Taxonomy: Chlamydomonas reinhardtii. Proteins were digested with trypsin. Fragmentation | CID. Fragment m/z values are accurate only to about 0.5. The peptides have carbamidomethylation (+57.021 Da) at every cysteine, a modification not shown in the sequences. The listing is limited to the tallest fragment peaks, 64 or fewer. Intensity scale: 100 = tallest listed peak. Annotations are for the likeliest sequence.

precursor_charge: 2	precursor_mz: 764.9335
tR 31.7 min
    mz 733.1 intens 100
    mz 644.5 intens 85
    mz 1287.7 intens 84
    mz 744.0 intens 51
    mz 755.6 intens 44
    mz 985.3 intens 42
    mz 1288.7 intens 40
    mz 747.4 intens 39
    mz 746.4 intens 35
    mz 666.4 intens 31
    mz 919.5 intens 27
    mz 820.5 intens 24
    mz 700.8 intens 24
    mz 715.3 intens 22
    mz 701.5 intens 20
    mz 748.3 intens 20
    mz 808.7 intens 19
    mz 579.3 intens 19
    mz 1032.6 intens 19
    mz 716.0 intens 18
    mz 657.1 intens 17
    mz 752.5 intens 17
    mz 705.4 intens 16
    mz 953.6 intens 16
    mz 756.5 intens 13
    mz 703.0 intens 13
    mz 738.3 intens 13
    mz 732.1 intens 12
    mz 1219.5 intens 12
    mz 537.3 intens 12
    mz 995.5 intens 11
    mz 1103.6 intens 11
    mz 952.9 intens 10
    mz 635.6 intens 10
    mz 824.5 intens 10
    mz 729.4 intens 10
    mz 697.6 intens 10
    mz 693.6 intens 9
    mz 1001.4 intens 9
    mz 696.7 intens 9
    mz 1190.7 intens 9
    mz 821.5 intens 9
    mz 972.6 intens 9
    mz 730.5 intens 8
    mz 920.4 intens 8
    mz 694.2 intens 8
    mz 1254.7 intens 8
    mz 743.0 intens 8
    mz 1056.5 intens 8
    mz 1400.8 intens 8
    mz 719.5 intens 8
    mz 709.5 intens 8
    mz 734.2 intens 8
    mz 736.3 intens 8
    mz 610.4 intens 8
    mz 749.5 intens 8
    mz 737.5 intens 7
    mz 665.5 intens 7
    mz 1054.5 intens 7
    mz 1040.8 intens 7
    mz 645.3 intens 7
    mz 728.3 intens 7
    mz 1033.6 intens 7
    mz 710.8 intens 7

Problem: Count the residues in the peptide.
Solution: Residue count: 14.

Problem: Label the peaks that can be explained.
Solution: 705.4 y6, 820.5 y7 +D, 919.5 y8 +V, 1032.6 y9 +L, 1103.6 y10 +A, 1190.7 y11 +S, 1287.7 y12 +P, 644.5 y12^2, 1400.8 y13 +L, 700.8 y13^2, 610.4 b6, 709.5 b7 +V, 824.5 b8 +D, 953.6 b9 +E, 1054.5 b10 +T, 1254.7 b12 +TV, 755.6 parent-H2O^2, 821.5 y7 isotope, 920.4 y8 isotope, 1033.6 y9 isotope, 1288.7 y12 isotope

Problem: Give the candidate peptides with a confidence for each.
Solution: KLPSALVDETTVQK
Reliability: 99%
Competing matches: none found